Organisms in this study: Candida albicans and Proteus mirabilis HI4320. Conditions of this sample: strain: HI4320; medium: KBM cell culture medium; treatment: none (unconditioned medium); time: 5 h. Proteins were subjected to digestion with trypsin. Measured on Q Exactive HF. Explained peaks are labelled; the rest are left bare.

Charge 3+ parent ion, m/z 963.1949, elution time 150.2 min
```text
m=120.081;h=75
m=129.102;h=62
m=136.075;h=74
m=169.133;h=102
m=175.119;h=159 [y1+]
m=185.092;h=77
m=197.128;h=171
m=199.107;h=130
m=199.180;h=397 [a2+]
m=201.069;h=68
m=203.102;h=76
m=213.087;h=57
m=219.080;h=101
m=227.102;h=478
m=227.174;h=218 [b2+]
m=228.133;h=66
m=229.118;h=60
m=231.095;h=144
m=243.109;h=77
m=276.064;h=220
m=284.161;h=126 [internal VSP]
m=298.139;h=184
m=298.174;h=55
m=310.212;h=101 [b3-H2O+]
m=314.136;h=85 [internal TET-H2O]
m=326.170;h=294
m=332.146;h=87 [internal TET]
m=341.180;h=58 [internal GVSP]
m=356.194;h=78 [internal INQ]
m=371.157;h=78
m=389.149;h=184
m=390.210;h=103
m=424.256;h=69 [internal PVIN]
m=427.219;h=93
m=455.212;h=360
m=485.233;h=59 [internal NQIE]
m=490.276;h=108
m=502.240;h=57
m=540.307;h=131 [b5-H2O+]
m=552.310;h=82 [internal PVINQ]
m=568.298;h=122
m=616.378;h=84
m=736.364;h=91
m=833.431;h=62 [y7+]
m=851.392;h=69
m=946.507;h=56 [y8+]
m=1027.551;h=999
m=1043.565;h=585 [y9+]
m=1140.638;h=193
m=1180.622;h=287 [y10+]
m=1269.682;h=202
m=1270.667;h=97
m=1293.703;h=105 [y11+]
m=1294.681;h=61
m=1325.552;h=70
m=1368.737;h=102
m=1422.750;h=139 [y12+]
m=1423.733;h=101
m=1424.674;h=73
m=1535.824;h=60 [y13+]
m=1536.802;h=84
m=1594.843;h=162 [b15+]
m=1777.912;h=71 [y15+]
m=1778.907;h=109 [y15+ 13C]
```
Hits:
#1 IITETGVSPVINQIEIHPLMQQASLR	very likely
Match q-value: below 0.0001; From protein: 2,5-diketo-D-gluconic acid reductase A (dkgA, B4F2Z2); Residues: 148-173
Looks chimeric with: MSIPEVELPNAELISQR/2 at m/z 963.50, with b2+ 219.080, y3+ 390.210, y5+ 616.378, y9+ 1027.551, y10+ 1140.638, y11+ 1269.682, y12+ 1368.737, b14+ 1536.802